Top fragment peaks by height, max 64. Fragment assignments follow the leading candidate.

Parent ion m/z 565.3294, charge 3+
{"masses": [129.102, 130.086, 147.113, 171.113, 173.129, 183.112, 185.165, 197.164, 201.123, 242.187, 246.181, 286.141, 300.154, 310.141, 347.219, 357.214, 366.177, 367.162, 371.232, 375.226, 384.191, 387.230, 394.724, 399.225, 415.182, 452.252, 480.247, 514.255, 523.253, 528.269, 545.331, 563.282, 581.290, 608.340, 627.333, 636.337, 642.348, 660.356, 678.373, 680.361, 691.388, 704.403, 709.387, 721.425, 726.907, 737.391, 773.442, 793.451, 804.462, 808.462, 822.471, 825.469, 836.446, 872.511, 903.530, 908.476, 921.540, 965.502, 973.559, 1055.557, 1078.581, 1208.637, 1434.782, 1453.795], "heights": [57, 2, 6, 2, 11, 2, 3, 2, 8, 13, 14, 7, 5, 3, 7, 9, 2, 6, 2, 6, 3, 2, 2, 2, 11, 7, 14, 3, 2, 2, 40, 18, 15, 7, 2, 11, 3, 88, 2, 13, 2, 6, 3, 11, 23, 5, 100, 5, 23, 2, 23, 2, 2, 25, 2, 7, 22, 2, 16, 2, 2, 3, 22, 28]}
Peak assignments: y1-H2O = 129.102, y1-NH3 = 130.086, y1 = 147.113, GL internal = 171.113, TV-CO internal = 173.129, TV-H2O internal = 183.112, TV internal = 201.123, b2 = 242.187, y2 = 246.181, DGL internal = 286.141, GLE internal = 300.154, PPD internal = 310.141, y3-H2O = 357.214, PPDG internal = 367.162, GLTV internal = 371.232, y3 = 375.226, LDGL internal = 399.225, DGLE internal = 415.182, PPDGL internal = 480.247, y5 = 545.331, PPDGLT internal = 581.290, b6 = 608.340, y6-H2O = 642.348, y6 = 660.356, y13++ = 678.373, b7-NH3 = 704.403, b7 = 721.425, y14++ = 726.907, y7 = 773.442, b8-H2O = 804.462, b8 = 822.471, y8 = 872.511, b9-H2O = 903.530, b9 = 921.540, y9 = 973.559, y14-H2O = 1434.782
Hits: {"LKPPDGLTVLDGLEVK": "very strong"}
Calculated monoisotopic mass: 1692.9662 Da; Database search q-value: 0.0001; Protein: Structural maintenance of chromosomes protein (LOC113492451, A0A7E5VBM4); Residues the ladder does not order: L1-K2, P4-G6, G12-L13

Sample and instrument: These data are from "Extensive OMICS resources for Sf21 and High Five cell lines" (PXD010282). The study covers Spodoptera frugiperda and Trichoplusia ni. Protease used: trypsin. Multiply charged fragments may be listed at their singly charged m/z, since the data were charge-deconvoluted.